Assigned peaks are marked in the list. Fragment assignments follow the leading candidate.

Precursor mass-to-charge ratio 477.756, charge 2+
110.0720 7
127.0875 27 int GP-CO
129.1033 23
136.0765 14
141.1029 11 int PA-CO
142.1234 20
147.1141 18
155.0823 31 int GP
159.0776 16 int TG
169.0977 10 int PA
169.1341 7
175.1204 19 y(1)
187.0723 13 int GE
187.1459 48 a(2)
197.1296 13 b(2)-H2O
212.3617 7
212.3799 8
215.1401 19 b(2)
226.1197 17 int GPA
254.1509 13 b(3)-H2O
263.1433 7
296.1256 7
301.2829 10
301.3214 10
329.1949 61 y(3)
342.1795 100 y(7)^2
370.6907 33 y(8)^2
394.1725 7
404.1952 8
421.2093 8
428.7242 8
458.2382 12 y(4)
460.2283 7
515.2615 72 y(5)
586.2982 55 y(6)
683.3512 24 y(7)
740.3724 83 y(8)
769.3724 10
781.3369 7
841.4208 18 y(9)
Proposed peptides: {"LTGPAGEPGR": 0.99}
Modified residues: none
Backbone bonds with an ion: 8 of 9
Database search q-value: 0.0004
From protein: Collagen alpha-1(II) chain (COL2A1, P02458)
Location: 1027-1036
Species: Homo sapiens
Peptide ends: one end was not made by the enzyme

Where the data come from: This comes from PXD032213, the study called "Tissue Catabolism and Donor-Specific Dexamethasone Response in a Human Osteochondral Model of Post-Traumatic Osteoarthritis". Biological source: Homo sapiens. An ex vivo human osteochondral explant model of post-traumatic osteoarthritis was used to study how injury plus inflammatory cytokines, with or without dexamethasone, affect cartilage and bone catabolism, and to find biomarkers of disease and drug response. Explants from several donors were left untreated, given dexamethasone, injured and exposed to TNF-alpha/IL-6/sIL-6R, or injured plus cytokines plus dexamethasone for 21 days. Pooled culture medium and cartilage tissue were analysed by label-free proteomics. Sample details: material: explant culture medium; clinical group: normal (Collins grade 0-1); treatment: mechanical injury + TNF-alpha/IL-6/sIL-6R; dose: 60% strain impact; 25 ng/mL TNF-alpha + 50 ng/mL IL-6 + 250 ng/mL sIL-6R; time: pooled medium days 3-21; medium: low-glucose phenol red-free DMEM. Protease used: trypsin. Note that the data were acquired on Q Exactive HF-X with HCD fragmentation.